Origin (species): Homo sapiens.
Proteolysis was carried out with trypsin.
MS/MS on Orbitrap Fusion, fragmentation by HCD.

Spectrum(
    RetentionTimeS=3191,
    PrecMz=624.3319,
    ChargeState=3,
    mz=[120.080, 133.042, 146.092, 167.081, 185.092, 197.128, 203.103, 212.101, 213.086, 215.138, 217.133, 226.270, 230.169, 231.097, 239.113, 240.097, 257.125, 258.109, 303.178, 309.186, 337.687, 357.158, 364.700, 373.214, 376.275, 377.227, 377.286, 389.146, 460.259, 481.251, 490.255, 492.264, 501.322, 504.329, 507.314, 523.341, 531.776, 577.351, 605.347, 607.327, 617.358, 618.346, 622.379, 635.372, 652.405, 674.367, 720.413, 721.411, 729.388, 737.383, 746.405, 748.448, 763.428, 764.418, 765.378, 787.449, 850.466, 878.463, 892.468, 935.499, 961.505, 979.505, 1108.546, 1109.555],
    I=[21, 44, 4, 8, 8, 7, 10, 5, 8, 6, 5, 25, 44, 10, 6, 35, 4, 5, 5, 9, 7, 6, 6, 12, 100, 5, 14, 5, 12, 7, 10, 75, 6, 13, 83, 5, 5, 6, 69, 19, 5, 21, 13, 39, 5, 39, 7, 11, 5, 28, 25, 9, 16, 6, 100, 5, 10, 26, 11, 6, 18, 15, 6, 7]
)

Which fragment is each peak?
120.080 (imm(F)), 133.042 (imm(C(cam))), 197.128 (internal LT-H2O), 203.103 (internal TE-CO), 213.086 (internal TE-H2O), 215.138 (internal LT), 230.169 (tag ion), 231.097 (internal TE), 240.097 (internal EQ-H2O), 257.125 (internal QQ), 258.109 (internal EQ), 376.275 (y1), 389.146 (internal DLC(+57.02)), 492.264 (b2), 507.314 (y2), 577.351 (a3), 605.347 (b3), 617.358 (y3-H2O), 618.346 (y3-NH3), 635.372 (y3), 737.383 (a4), 746.405 (y4-NH3), 763.428 (y4), 765.378 (b4), 850.466 (a5), 878.463 (b5), 892.468 (y5), 961.505 (b6-H2O), 979.505 (b6), 1108.546 (b7), 1109.555 (b7 13C)

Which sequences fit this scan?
{"(+229.16)-FDLC(+57.02)LTEQQMK(+229.16)": 0.99}

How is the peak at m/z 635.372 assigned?
That's y3 at m/z 635.372, in other words the last 3 residues (QMK), charge 1+.

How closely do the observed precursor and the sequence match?
Theoretical m/z = 624.3318, thus error = +0.2 ppm.